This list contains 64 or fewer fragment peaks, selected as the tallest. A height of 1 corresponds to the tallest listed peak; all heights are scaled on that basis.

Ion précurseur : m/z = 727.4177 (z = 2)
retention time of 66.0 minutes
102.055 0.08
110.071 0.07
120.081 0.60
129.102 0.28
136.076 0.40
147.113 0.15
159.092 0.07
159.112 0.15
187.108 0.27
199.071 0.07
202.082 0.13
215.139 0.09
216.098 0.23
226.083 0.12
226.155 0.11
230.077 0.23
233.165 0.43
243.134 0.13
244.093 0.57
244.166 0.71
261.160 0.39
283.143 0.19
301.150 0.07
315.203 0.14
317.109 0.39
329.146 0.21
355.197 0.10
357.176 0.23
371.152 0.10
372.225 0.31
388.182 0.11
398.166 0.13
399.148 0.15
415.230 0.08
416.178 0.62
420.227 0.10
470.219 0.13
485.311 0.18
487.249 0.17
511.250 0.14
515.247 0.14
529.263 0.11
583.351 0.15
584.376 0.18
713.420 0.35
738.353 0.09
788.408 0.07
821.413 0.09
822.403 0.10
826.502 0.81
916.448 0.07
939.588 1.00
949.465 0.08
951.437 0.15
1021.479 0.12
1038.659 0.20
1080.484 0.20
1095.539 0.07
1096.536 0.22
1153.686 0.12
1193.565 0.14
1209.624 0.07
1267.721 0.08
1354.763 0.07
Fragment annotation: y9+ (939.588), y8+ (826.502), y2+ (244.166), b4+ (416.178), internal SND (317.109), y7+ (713.420), y4+ (372.225), y1-H2O+ (129.102), b2+ (187.108), internal ND (230.077), internal NDV (329.146), y10+ (1038.659), b3-H2O+ (283.143), y5+ (485.311), y6+ (584.376), a5+ (487.249), y1+ (147.113), b4-NH3+ (399.148), a2+ (159.112), y3+ (315.203), b5+ (515.247), internal SN (202.082), internal IE (243.134), b4-H2O+ (398.166), y11+ (1153.686), a4+ (388.182), y2-H2O+ (226.155), y4-NH3+ (355.197), internal IE-CO (215.139), imm E (102.055), y12+ (1267.721), b3+ (301.150), y13+ (1354.763)
Best hit: VSNDVIIEVLGAPK
Certainty: very strong, 99%
Other possibilities: none
Elemental formula: C65H112N16O21; Calculated monoisotopic mass: 1452.8188 Da; Mass error: +1.4 ppm; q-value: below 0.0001; Order not fixed by the main ion series: none
Probable second peptide in the scan: LFIEESSDLWSK/2 at m/z 727.37, with b2+ (261.160), y3+ (420.227), y7+ (822.403), y8+ (951.437), y9+ (1080.484), y10+ (1193.565)

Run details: The sample was prepared from Maribacter sp. MAR_2009_72. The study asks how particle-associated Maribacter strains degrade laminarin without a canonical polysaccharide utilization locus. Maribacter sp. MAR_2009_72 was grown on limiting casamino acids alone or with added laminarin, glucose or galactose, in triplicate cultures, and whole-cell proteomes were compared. Sample details: strain: MAR_2009_72 (DSM 29384); material: cells; medium: HaHa_100V with 0.3 g/L casamino acids; treatment: galactose; dose: 2 g/L; time: harvest at OD600 0.25. Digested with trypsin. Fragmentation: HCD; instrument: Q Exactive HF.